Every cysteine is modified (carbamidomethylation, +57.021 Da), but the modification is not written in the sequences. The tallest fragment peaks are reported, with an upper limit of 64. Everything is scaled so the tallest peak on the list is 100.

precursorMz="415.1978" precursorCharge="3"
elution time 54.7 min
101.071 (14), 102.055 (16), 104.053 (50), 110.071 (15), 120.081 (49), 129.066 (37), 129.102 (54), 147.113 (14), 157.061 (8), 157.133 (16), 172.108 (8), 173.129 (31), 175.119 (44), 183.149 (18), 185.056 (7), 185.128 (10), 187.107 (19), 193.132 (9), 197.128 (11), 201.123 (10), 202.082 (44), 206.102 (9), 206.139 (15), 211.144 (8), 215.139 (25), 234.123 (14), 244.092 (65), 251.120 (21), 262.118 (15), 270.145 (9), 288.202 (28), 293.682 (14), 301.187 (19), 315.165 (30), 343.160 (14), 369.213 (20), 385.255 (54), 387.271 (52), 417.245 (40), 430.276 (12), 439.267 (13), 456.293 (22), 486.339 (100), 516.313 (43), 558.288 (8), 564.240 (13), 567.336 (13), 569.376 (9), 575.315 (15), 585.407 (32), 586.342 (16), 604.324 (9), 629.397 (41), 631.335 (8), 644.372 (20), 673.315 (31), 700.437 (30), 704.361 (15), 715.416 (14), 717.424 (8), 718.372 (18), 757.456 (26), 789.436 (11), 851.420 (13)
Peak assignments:
- 129.10: y(1)-H2O
- 104.05: imm M
- 120.08: imm F
- 251.12: a(2)
- 102.06: imm E
- 575.32: y(5)
- 704.36: y(6)
- 147.11: y(1)
- 851.42: y(7)
- 558.29: y(5)-NH3
Top hit: MFNFEDANKK, probability 90%
PTMs: none | Calculated mass: 1242.5703 Da | Backbone bonds with an ion: 4 of 9 | Order not fixed by the main ion series: M1-N3, D6-K9
Looks chimeric with: AGDVVVIR/2 at m/z 414.75, with b(2) 129.07, y(1) 175.12, b(3) 244.09, y(2) 288.20, b(4) 343.16, y(3) 387.27, y(4) 486.34, y(5) 585.41, y(6) 700.44, y(7) 757.46

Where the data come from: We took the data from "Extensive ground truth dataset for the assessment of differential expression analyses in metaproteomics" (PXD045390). Proteins were subjected to digestion with trypsin. The measurements used Orbitrap Exploris 480 as the mass spectrometer and HCD for fragmentation.